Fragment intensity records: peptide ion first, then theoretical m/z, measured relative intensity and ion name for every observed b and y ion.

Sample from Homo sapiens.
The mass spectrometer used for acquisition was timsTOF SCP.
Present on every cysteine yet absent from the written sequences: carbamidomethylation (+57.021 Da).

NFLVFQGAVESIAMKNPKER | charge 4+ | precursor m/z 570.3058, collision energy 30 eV
> '262.119','15' <b2>
> '304.162','48' <y2>
> '375.203','100' <b3>
> '386.227','72' <y6++>
> '474.271','47' <b4>
> '487.266','24' <y8++>
> '529.309','22' <y4>
> '543.808','51' <y9++>
> '587.324','38' <y10++>
> '621.340','31' <b5>
> '643.352','45' <y5>
> '651.845','69' <y11++>
> '701.380','45' <y12++>
> '765.409','68' <y14++>
> '771.447','17' <y6>
> '829.438','15' <y15++>
> '875.453','48' <b16++>
> '902.488','38' <y7>
> '902.972','36' <y16++>
> '952.507','58' <y17++>
> '973.525','38' <y8>
> '976.525','7' <b9>
> '1086.609','39' <y9>

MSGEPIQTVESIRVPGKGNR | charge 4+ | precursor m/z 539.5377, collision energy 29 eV
> '405.144','54' <b4>
> '498.807','52' <y9++>
> '542.323','62' <y10++>
> '606.844','100' <y11++>
> '615.281','10' <b6>
> '628.353','49' <y6>
> '656.378','65' <y12++>
> '706.902','37' <y13++>
> '770.931','33' <y14++>
> '1412.797','14' <y13>

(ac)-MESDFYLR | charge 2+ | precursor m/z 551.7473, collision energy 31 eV
> '288.203','65' <y2>
> '303.101','35' <b2>
> '390.133','44' <b3>
> '451.266','47' <y3>
> '505.160','39' <b4>
> '598.335','94' <y4>
> '713.362','52' <y5>
> '800.394','100' <y6>
> '929.436','95' <y7>

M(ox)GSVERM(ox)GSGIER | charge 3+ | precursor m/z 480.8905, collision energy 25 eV
> '292.096','76' <b3>
> '304.162','76' <y2>
> '417.246','73' <y3>
> '461.232','76' <y8++>
> '474.267','66' <y4>
> '484.202','66' <b9++>
> '520.207','25' <b5>
> '525.753','100' <y9++>
> '561.299','56' <y5>
> '575.288','73' <y10++>
> '618.321','55' <y6>
> '618.804','66' <y11++>
> '647.314','100' <y12++>
> '765.356','48' <y7>

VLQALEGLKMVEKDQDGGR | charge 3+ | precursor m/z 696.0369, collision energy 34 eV
> '213.160','52' <b2>
> '289.162','37' <y3>
> '341.218','70' <b3>
> '404.189','97' <y4>
> '412.255','51' <b4>
> '452.710','63' <y8++>
> '525.340','55' <b5>
> '532.247','56' <y5>
> '567.764','63' <y10++>
> '631.812','42' <y11++>
> '647.274','61' <y6>
> '654.382','47' <b6>
> '688.354','100' <y12++>
> '711.404','37' <b7>
> '716.864','53' <y13++>
> '775.369','33' <y7>
> '781.386','64' <y14++>
> '837.928','53' <y15++>
> '873.446','72' <y16++>
> '904.412','33' <y8>
> '937.475','61' <y17++>
> '952.583','42' <b9>
> '994.018','76' <y18++>
> '1003.480','45' <y9>
> '1083.623','45' <b10>
> '1134.521','19' <y10>

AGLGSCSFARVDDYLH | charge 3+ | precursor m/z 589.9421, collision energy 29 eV
> '269.161','49' <y2>
> '459.227','51' <y7++>
> '611.796','62' <y10++>
> '735.328','67' <y12++>
> '763.838','100' <y13++>
> '848.891','78' <y15++>

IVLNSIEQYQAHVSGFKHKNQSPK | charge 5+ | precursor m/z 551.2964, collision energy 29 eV
> '244.166','100' <y2>
> '326.244','82' <b3>
> '331.198','43' <y3>
> '419.730','47' <y7++>
> '440.287','40' <b4>
> '459.256','8' <y4>
> '527.319','36' <b5>
> '573.299','36' <y5>
> '629.339','48' <y11++>
> '640.403','44' <b6>
> '678.873','36' <y12++>
> '698.865','36' <b12++>
> '701.394','40' <y6>
> '747.402','57' <y13++>
> '782.921','47' <y14++>
> '838.453','21' <y7>
> '893.960','24' <b16++>

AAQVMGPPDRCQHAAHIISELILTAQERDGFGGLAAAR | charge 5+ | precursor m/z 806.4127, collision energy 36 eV
> '246.156','21' <y2>
> '251.161','41' <y5++>
> '271.140','88' <b3>
> '317.193','44' <y3>
> '370.208','23' <b4>
> '388.230','23' <y4>
> '501.249','33' <b5>
> '501.314','28' <y5>
> '558.270','32' <b6>
> '558.336','5' <y6>
> '615.357','24' <y7>
> '655.323','48' <b7>
> '674.342','38' <y13++>
> '709.860','59' <y14++>
> '724.830','38' <b13++>
> '752.376','6' <b8>
> '760.384','100' <y15++>
> '762.426','47' <y8>
> '795.867','16' <b15++>
> '816.926','30' <y16++>
> '819.447','62' <y9>
> '864.396','39' <b16++>
> '867.403','22' <b9>
> '873.468','52' <y17++>
> '920.938','21' <b17++>
> '930.010','22' <y18++>
> '934.474','27' <y10>
> '977.480','33' <b18++>
> '994.532','18' <y19++>
> '1020.996','23' <b19++>
> '1038.048','26' <y20++>
> '1085.518','5' <b20++>
> '1090.575','13' <y11>
> '1094.590','35' <y21++>

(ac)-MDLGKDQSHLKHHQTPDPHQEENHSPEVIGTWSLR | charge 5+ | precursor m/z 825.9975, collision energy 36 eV
> '289.085','51' <b2>
> '375.235','35' <y3>
> '416.737','60' <y7++>
> '459.191','52' <b4>
> '459.205','31' <b8++>
> '561.314','100' <y4>
> '579.319','45' <y10++>
> '584.277','48' <b10++>
> '622.835','34' <y11++>
> '662.362','65' <y5>
> '702.313','78' <b6>
> '719.383','80' <y6>
> '812.908','43' <y14++>
> '832.468','62' <y7>
> '899.936','54' <b15++>
> '931.536','8' <y8>
> '941.458','65' <y16++>
> '1005.976','48' <b17++>
> '1060.579','44' <y9>
> '1157.631','42' <y10>

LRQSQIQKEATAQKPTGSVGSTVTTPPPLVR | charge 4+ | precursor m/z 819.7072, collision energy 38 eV
> '270.192','100' <b2>
> '339.719','39' <y6++>
> '581.377','11' <y5>
> '642.357','74' <b11++>
> '678.430','53' <y6>
> '741.905','48' <b13++>
> '779.477','47' <y7>
> '880.525','56' <y8>
> '979.594','68' <y9>
> '1224.695','75' <y12>

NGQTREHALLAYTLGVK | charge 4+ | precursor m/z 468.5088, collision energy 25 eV
> '246.181','89' <y2>
> '300.130','57' <b3>
> '303.203','48' <y3>
> '412.194','78' <b7++>
> '416.287','41' <y4>
> '447.712','73' <b8++>
> '504.254','100' <b9++>
> '517.334','28' <y5>
> '557.279','43' <b5>
> '560.797','85' <b10++>
> '596.315','57' <b11++>
> '680.398','24' <y6>
> '686.322','21' <b6>
> '751.435','21' <y7>
> '894.418','42' <b8>

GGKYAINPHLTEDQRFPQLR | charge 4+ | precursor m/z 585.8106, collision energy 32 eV
> '352.690','67' <b7++>
> '406.208','33' <b4>
> '416.262','68' <y3>
> '472.775','58' <y7++>
> '477.246','43' <b5>
> '513.314','36' <y4>
> '530.288','54' <y8++>
> '590.330','24' <b6>
> '594.810','45' <y9++>
> '645.333','72' <y10++>
> '660.383','26' <y5>
> '701.875','100' <y11++>
> '770.405','54' <y12++>
> '801.425','32' <b8>
> '818.931','19' <y13++>